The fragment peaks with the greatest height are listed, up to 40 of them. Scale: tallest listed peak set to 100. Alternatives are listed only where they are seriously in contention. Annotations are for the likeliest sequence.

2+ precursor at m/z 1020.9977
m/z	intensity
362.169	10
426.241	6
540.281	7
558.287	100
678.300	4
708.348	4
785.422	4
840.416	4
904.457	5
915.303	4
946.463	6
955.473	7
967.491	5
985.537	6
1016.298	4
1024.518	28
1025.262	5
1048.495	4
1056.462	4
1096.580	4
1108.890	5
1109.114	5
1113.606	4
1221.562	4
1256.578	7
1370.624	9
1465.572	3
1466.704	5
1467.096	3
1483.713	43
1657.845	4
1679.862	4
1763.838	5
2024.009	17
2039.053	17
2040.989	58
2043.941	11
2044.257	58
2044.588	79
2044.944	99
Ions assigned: 558.287 -> y5, 2040.989 -> precursor, 1483.713 -> b13, 362.169 -> y3, 1370.624 -> b12, 1256.578 -> b11, 540.281 -> y5-H2O, 946.463 -> b17-NH3^2, 985.537 -> y9, 1763.838 -> b16-NH3, 1466.704 -> b13-NH3, 1056.462 -> b9, 678.300 -> b6, 1096.580 -> y10-NH3, 785.422 -> y7, 840.416 -> b15^2, 1113.606 -> y10
Possible identities:
#1 EKFSDASYQSINIPVTQN (confidence 0.90)
Molecular formula: C89H137N23O32
Calculated mass: 2039.9800 Da
Error: +0.4 ppm
Matched intensity: 42%
Bonds covered: 7 of 17
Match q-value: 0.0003
Organism: Homo sapiens
Measured neutral mass: 2039.981 Da

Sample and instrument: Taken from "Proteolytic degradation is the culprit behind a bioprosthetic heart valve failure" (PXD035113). The analysed material came from Homo sapiens. Digested with trypsin. Run on maXis.